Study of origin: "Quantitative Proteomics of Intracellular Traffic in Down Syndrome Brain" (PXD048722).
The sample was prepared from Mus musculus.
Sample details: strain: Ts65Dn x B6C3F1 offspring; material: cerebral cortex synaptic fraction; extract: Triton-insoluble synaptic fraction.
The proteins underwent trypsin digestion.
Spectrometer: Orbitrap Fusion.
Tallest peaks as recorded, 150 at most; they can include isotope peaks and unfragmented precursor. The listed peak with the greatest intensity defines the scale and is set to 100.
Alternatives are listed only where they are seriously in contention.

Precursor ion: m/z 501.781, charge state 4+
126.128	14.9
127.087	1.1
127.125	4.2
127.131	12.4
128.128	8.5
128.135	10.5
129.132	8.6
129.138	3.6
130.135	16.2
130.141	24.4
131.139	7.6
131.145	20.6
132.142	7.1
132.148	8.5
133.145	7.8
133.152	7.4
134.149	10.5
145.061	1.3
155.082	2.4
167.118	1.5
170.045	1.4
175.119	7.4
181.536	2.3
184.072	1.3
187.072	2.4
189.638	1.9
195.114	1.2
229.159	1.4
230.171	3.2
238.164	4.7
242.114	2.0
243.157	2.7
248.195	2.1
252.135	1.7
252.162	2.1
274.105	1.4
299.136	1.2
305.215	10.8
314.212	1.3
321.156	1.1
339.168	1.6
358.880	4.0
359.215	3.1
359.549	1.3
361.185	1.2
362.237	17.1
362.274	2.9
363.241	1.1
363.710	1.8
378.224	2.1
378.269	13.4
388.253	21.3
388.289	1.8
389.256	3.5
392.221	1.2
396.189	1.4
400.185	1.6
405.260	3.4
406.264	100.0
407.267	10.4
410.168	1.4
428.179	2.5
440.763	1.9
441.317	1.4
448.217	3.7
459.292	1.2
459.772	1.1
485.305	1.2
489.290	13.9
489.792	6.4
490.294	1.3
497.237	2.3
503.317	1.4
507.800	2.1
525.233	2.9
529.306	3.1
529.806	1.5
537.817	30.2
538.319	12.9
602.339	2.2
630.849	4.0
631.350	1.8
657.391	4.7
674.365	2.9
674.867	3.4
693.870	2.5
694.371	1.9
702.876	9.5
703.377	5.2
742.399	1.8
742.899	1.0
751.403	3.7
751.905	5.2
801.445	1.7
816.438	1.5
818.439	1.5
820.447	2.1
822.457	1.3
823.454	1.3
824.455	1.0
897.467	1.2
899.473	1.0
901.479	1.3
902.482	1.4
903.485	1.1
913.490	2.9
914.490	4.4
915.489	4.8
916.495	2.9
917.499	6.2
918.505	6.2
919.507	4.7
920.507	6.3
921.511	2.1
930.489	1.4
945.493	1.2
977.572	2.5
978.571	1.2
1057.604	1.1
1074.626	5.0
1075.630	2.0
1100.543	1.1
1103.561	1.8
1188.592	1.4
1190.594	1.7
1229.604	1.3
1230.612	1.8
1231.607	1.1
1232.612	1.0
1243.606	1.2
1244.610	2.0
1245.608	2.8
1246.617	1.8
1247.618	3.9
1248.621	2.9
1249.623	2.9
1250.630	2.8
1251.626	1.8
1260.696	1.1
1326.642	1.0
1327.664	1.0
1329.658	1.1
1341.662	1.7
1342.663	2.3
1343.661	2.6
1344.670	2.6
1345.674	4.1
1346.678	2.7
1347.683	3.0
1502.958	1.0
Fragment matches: 406.264 is b1; 537.817 is y7 2+; 130.141 is tag reporter; 131.145 is tag reporter; 130.135 is tag reporter; 126.128 is tag reporter; 489.290 is y6 2+; 378.269 is a1; 538.319 is y7 2+ iso1; 127.131 is tag reporter; 305.215 is intact tag; 134.149 is tag reporter; 128.135 is tag reporter; 407.267 is b1 iso1; 702.876 is y11 2+; 129.132 is tag reporter; 128.128 is tag reporter; 132.148 is tag reporter; 133.145 is tag reporter; 131.139 is tag reporter; 175.119 is y1; 133.152 is tag reporter; 132.142 is tag reporter; 489.792 is y6 2+ iso1; 751.905 is y12 2+ iso1; 703.377 is y11 2+ iso1; 1074.626 is y7; 657.391 is b4; 127.125 is tag reporter; 358.880 is y7 3+; 630.849 is y9 2+; 751.403 is y12 2+; 448.217 is y4; 129.138 is tag reporter; 674.867 is y10 2+ iso1; 529.306 is y7-NH3 2+; 359.215 is y7 3+ iso1; 674.365 is y10 2+; 525.233 is internal PPGSGE; 693.870 is y11-H2O 2+; 977.572 is y6; 428.179 is internal PGSGE; 187.072 is internal GE; 155.082 is internal PG; 602.339 is y8 2+; 1075.630 is y7 iso1; 242.114 is internal PGS; 440.763 is y5 2+; 694.371 is y11-H2O 2+ iso1; 631.350 is y9 2+ iso1; 742.399 is y12-H2O 2+; 252.135 is internal PPG; 801.445 is b6; 339.168 is internal PPGS; 529.806 is y7-NH3 2+ iso1; 167.118 is internal PP-CO; 396.189 is internal PPGSG; 930.489 is b7; 274.105 is internal SGE; 145.061 is internal GS; 490.294 is y6 2+ iso2; 359.549 is y7 3+ iso2; 195.114 is internal PP; 361.185 is y3; 299.136 is internal PGSG; 978.571 is y6 iso1; 485.305 is b2-H2O; 127.087 is internal PG-CO; 1057.604 is y7-NH3; 1260.696 is y9; 742.899 is y12-H2O 2+ iso1
Rank 1: (+304.21)-TPPGSGEPPK(+304.21)SGER (99%)
Mods: a TMTpro tag on the N-terminus and a TMTpro tag on K10 | Calculated monoisotopic mass: 2003.0933 Da | Explained intensity: 70% | Cleavages seen: 12 of 13 | Organism: Mus musculus | Observed mass: 2003.095 Da | Residues whose order the peaks leave open: G12-E13